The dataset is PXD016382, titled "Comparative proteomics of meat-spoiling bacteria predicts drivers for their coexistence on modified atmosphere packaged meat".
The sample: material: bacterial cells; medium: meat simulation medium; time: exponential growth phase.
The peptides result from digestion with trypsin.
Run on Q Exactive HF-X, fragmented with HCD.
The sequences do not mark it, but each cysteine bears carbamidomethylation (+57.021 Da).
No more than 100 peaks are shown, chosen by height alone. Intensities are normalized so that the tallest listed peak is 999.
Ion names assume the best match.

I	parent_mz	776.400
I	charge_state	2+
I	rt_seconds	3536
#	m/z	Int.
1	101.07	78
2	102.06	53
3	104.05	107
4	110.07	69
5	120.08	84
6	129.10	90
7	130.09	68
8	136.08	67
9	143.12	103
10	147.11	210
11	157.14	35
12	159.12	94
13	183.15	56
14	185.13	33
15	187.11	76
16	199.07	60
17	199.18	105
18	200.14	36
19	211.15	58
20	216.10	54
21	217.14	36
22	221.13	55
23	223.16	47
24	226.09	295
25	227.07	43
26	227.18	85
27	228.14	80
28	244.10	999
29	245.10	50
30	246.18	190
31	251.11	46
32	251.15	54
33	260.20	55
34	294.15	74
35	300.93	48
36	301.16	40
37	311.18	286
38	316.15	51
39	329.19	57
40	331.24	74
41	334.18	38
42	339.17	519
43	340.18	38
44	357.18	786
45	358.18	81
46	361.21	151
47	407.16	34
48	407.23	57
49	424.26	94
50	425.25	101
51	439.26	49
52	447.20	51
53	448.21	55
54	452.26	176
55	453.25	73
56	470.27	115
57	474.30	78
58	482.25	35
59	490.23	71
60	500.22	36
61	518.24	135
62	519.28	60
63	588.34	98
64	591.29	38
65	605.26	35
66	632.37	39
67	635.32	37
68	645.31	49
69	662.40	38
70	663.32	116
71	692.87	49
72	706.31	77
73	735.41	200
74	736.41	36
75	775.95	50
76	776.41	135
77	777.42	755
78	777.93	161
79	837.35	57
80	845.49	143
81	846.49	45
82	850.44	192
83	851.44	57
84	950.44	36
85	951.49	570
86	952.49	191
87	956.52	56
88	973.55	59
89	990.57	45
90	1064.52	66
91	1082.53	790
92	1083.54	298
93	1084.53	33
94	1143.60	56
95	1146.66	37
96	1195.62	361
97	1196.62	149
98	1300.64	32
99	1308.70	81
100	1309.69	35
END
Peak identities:
102.06: a1
104.05: M immonium
120.08: F immonium
129.10: y1-H2O
130.09: y1-NH3
147.11: y1
199.18: internal-LL-CO
200.14: internal-NL-CO
216.10: a2
226.09: b2-H2O
227.07: b2-NH3
227.18: internal-LL
228.14: internal-NL
244.10: b2
245.10: b2 M+1
246.18: y2
329.19: a3
339.17: b3-H2O
357.18: b3
358.18: b3 M+1
361.21: y3
452.26: b4-H2O
470.27: b4
474.30: y4
490.23: internal-DFNL
588.34: y5
735.41: y6
736.41: y6 M+1
850.44: y7
951.49: y8
952.49: y8 M+1
1064.52: y9-H2O
1082.53: y9
1083.54: y9 M+1
1195.62: y10
1196.62: y10 M+1
1308.70: y11
Potential peptides:
#1 ENLLMTDFNLDVK (confidence 99%)
PTMs: none; Chemical formula: C68H110N16O23S; Bonds covered: 11 of 12; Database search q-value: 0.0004; Measured neutral mass: 1550.785 Da; Order taken from the database: E1-N2